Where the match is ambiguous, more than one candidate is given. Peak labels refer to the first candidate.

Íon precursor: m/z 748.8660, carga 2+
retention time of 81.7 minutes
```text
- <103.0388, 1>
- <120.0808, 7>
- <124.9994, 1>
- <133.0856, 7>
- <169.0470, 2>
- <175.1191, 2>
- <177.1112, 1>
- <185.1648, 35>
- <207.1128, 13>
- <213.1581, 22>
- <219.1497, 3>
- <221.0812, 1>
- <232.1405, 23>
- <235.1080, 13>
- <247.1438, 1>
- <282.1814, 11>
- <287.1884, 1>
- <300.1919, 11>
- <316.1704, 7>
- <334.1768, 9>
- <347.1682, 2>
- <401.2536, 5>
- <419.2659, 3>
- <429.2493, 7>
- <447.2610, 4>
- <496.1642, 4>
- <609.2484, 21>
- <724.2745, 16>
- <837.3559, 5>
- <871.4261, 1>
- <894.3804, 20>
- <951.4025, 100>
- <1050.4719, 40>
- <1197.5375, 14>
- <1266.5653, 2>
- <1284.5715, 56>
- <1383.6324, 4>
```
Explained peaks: 951.40 y(9); 1284.57 y(12); 1050.47 y(10); 185.16 a(2); 232.14 y(2); 213.16 b(2); 609.25 y(5); 894.38 y(8); 724.27 y(6); 1197.54 y(11); 207.11 internal-SF-CO; 235.11 internal-SF; 300.19 b(3); 282.18 b(3)-H2O; 334.18 internal-VSF; 429.25 b(4)-H2O; 120.08 F immonium; 837.36 y(7); 447.26 b(4); 496.16 y(4); 1383.63 y(13); 219.15 internal-FV-CO; 419.27 a(4); 1266.57 y(12)-H2O; 347.17 y(3); 175.12 y(1); 247.14 internal-FV
Top candidate: IVSFVGGIDLC[Methylthio]DGR
Reliability: 50%
Lower-ranked matches: IVSFVGGLDLC[Methylthio]DGR 50%
Mass alone cannot separate the I and L versions.

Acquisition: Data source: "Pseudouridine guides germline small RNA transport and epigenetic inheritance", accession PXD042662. organism=Arabidopsis thaliana. enzyme=trypsin. The experiment used Orbitrap Exploris 480 as its mass spectrometer.